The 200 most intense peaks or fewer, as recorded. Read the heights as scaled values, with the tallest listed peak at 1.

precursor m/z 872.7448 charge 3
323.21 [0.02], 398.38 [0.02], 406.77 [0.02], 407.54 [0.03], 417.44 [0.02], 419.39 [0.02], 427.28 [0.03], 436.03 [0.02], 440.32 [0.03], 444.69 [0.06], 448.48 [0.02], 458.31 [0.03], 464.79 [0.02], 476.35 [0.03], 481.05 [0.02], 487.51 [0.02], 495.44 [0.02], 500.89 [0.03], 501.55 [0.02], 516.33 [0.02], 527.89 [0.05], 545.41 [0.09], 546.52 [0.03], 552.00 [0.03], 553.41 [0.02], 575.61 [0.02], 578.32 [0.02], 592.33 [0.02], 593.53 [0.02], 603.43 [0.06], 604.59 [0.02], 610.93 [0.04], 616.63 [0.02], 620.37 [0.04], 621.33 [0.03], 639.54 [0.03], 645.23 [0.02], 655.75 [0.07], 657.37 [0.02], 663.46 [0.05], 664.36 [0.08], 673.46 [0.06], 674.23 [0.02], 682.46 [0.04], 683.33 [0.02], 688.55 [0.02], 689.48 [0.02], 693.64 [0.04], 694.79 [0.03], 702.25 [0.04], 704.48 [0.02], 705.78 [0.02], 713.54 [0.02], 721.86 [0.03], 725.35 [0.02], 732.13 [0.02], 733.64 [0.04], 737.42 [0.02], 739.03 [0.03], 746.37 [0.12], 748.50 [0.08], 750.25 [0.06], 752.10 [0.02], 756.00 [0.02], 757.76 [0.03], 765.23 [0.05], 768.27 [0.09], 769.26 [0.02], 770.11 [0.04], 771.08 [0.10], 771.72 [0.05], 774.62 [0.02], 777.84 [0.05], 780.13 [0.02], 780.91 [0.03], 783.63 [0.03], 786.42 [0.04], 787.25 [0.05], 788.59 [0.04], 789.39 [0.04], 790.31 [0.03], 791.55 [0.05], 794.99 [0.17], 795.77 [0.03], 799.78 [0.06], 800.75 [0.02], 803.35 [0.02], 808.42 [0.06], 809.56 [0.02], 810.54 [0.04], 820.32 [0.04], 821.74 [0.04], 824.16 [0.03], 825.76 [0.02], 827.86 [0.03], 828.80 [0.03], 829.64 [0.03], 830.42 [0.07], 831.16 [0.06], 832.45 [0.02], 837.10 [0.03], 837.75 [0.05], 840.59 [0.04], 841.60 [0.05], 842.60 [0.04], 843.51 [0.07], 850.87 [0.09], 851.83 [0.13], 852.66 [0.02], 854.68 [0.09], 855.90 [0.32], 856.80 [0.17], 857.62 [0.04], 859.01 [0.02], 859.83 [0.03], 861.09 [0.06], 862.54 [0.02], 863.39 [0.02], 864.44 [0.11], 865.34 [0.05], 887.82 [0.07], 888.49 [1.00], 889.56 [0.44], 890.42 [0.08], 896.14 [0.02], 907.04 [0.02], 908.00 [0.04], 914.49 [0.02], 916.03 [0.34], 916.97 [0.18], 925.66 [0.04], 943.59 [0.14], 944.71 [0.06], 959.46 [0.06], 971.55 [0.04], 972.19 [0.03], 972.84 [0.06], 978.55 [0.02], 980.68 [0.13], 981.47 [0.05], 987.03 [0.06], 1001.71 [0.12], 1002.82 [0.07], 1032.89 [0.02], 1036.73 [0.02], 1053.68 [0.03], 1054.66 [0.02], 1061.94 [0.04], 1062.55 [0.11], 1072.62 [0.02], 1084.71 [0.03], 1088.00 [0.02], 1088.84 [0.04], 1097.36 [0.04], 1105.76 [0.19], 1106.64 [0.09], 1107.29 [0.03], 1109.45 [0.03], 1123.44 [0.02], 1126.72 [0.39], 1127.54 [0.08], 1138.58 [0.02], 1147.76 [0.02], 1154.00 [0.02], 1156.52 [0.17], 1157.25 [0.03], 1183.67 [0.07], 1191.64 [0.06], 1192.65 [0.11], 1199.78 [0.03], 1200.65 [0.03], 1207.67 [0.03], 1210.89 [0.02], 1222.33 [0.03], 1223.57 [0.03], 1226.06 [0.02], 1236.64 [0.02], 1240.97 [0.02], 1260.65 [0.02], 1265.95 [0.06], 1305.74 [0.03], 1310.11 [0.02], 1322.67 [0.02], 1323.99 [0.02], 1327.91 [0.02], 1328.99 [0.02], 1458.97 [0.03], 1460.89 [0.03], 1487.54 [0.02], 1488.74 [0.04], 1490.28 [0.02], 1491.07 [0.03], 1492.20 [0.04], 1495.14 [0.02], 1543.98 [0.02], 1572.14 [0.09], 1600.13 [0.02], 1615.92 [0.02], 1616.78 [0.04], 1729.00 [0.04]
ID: SFATSYEPKDNSC(+57.02)KIPQSC(+57.02)IQR - firm, 99%
Modifications: carbamidomethylation on C13 and carbamidomethylation on C19 | Chemical formula: C110H174N32O38S2 | Calculated mass: 2615.2108 Da | Source protein: Neutral amino acid transporter B(0) (Slc1a5, P51912) | Species: Mus musculus | Neutral mass: 2615.213 Da | Order not shown by the fragments: S1-A3, S5-Y6, P8-D10, N11-K14, S18-R22
Ions assigned:
888.49 → y7
889.56 → y7+i
1126.72 → b10
916.03 → y15(2+)
855.90 → b15-H2O(2+)
1105.76 → y18(2+)
1156.52 → y19(2+)
980.68 → y16(2+)
1001.71 → y8
768.27 → b7-H2O
1127.54 → b10+i
1002.82 → y8+i
663.46 → y5
791.55 → y6
1729.00 → b15
786.42 → b7
657.37 → b6
1615.92 → b14
769.26 → b7-H2O+i

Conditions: The sample was prepared from Mus musculus. Experimental condition: strain: 4T1; material: extracellular vesicles; treatment: paclitaxel; time: 72 h; medium: EV-depleted medium with 5% FBS. Run on LTQ Orbitrap Elite. Fragment masses are of low resolution, good to about 0.5 m/z.